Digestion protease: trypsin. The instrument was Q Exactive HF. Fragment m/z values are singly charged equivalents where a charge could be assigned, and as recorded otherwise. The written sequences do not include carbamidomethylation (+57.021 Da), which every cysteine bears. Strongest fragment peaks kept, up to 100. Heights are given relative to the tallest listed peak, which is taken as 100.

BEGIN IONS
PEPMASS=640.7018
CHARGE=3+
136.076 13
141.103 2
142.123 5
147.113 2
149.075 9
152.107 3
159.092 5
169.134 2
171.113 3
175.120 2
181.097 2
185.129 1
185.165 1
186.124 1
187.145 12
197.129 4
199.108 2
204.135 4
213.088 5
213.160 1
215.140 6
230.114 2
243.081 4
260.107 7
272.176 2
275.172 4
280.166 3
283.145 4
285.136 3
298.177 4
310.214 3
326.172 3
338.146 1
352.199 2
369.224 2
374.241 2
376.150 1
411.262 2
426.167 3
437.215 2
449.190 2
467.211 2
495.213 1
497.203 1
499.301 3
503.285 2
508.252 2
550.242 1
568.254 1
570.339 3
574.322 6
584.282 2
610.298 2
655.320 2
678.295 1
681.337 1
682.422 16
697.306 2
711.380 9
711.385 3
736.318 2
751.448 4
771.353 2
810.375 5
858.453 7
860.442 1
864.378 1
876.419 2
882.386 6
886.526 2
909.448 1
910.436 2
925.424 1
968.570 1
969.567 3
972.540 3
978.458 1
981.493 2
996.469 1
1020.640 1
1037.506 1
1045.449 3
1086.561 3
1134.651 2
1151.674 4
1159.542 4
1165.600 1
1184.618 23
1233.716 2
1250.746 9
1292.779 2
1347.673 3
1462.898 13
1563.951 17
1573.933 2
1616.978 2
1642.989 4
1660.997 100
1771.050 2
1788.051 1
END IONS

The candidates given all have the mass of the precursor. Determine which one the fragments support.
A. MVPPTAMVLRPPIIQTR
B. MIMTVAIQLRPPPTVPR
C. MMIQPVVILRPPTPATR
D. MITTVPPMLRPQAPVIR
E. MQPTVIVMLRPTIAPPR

E
b and y ions that find a matching peak: 1 for A, 3 for B, 1 for C, 1 for D and 12 for E.

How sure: 0.99
Fragment assignments: 175.120 is y1, 272.176 is y2, 369.224 is y3, 751.448 is y7, 1020.640 is y9, 1151.674 is y10, 1250.746 is y11, 682.422 is y12^2, 1462.898 is y13, 1563.951 is y14, 1660.997 is y15, 260.107 is b2, 352.199 is y3-17, 1134.651 is y10-17, 1233.716 is y11-17, 1642.989 is y15-18, 1771.050 is y16-18, 886.526 is y16-17^2, 243.081 is b2-17, 171.113 is internal-PT-28, 181.097 is internal-PT-18, 185.129 is internal-IA, 185.165 is internal-VI-28, 187.145 is internal-TI-28, 197.129 is internal-TI-18, 199.108 is internal-PT, 213.160 is internal-VI, 215.140 is internal-TI, 280.166 is internal-PTV-18, 298.177 is internal-PTV, 411.262 is internal-PTVI